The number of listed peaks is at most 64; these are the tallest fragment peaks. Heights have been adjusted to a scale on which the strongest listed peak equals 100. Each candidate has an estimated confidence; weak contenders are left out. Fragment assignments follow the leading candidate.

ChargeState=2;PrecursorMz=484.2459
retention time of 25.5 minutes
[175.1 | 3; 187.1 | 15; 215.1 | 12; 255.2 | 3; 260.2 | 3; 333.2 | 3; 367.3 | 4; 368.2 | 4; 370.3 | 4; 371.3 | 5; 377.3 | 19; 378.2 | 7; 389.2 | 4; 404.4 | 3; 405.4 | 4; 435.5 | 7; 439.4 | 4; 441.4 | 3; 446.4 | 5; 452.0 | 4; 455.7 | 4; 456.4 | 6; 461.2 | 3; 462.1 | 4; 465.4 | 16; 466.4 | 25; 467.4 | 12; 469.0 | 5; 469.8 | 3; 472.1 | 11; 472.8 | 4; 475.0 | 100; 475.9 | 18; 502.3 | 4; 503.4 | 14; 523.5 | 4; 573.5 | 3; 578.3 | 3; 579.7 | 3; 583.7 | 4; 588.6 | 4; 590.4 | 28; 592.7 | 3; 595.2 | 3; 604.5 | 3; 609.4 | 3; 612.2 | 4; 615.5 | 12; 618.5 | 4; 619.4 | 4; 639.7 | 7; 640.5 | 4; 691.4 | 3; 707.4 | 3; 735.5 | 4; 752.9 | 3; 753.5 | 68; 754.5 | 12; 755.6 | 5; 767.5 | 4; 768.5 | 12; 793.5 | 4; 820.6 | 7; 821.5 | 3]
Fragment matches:
y4	446.4
y5 +G	503.4
y6 +S	590.4
y7 +Y	753.5
y7++	377.3
b2 +DV	215.1
b4 +YS	465.4
b6 +GS	609.4
b8 +AI	793.5
y7-H2O	735.5
a2	187.1
p-H2O++	475.0
y7 M+1	754.5
Shortlist:
#1 DVYSGSAIR	99%
Elemental formula: C41H66N12O15
Theoretical neutral mass: 966.4771 Da
Explained intensity: 52%
Backbone bonds with an ion: 6 of 8
Precursor neutral mass: 966.477 Da
Order not shown by the fragments: D1-V2, A7-I8

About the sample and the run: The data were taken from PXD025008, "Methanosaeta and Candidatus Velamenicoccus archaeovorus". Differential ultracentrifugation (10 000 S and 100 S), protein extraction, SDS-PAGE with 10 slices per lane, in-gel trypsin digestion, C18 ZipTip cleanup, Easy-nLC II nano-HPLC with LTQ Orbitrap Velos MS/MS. The sample: run type: fraction series; organism: Methanosaeta and Candidatus Velamenicoccus archaeovorus (enrichment culture); material: cells; medium: methanogenic medium with limonene as carbon source; fraction: gel slice 10. enzyme=trypsin. The spectra come from LTQ Orbitrap Velos, and fragmentation was by CID. The fragment scans are low resolution (about ±0.5 m/z).